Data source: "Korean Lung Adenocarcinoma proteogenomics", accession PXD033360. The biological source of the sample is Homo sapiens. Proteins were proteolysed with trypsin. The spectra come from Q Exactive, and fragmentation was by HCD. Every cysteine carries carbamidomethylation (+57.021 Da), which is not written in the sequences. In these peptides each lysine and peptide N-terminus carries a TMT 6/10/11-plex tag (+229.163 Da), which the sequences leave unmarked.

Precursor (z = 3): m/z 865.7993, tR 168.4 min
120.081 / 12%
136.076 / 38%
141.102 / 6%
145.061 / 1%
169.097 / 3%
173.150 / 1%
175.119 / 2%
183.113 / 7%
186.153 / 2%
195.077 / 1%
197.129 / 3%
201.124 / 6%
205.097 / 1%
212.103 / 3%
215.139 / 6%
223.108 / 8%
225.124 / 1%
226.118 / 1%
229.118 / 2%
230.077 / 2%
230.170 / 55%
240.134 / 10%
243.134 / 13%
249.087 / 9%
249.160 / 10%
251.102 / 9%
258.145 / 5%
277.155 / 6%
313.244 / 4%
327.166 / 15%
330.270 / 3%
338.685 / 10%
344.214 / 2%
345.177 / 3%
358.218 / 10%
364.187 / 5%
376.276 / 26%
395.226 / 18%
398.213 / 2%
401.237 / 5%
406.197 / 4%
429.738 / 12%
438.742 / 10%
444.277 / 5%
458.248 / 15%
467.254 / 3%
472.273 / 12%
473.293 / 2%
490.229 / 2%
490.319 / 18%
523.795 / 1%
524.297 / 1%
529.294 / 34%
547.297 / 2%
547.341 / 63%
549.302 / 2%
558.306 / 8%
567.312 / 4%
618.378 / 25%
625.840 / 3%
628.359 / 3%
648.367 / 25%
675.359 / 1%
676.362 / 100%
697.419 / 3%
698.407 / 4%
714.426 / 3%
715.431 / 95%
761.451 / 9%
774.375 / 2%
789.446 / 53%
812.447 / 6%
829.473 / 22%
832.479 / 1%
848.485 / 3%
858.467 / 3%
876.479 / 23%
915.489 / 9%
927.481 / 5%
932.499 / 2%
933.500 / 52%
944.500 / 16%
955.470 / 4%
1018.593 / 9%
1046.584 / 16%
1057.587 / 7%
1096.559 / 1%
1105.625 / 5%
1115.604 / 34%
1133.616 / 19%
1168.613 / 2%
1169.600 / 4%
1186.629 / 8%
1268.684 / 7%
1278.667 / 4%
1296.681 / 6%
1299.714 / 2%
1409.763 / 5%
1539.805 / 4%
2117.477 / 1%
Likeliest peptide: GGGAGFISGLSYLELDNPAGNK
Estimated confidence: high, 99%
Chemical formula: C110[13C]8H185N27[15N]2O36 | Calculated mass: 2594.3746 Da | Mass error: +0.6 ppm | Bonds covered: 20 of 21 | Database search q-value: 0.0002 | Order not fixed by the main ion series: G1-G2
Labelled peaks: 120.081 = immonium F | 136.076 = immonium Y | 141.102 = int PA-28 | 145.061 = int SG | 169.097 = int PA | 183.113 = int IS-18 | 201.124 = int IS | 205.097 = int GF | 212.103 = int NP | 215.139 = int LE-28 | 223.108 = int SY-28 | 225.124 = int LE-18 | 226.118 = int PAG | 229.118 = int LD | 230.077 = int DN | 230.170 = whole tag | 240.134 = int ISG-18 | 243.134 = int LE | 249.160 = int YL-28 | 251.102 = int SY | 258.145 = int ISG | 277.155 = int YL | 344.214 = b2 | 345.177 = int SGLS | 358.218 = y5^2+ | 364.187 = int LSY | 376.276 = y1 | 401.237 = b3 | 406.197 = int YLE | 444.277 = a4 | 472.273 = b4 | 473.293 = y2-17 | 490.319 = y2 | 529.294 = b5 | 547.341 = y3 | 618.378 = y4 | 648.367 = a6 | 676.362 = b6 | 698.407 = y5-17 | 715.431 = y5 | 761.451 = a7 | 789.446 = b7 | 812.447 = y6-17 | 829.473 = y6 | 848.485 = a8 | 858.467 = b8-18 | 876.479 = b8 | 915.489 = b9-18 | 927.481 = y7-17 | 933.500 = b9 | 944.500 = y7 | 1018.593 = a10 | 1046.584 = b10 | 1057.587 = y8 | 1105.625 = a11 | 1115.604 = b11-18 | 1133.616 = b11 | 1168.613 = y9-18 | 1169.600 = y9-17 | 1186.629 = y9 | 1268.684 = a12 | 1278.667 = b12-18 | 1296.681 = b12 | 1299.714 = y10 | 1409.763 = b13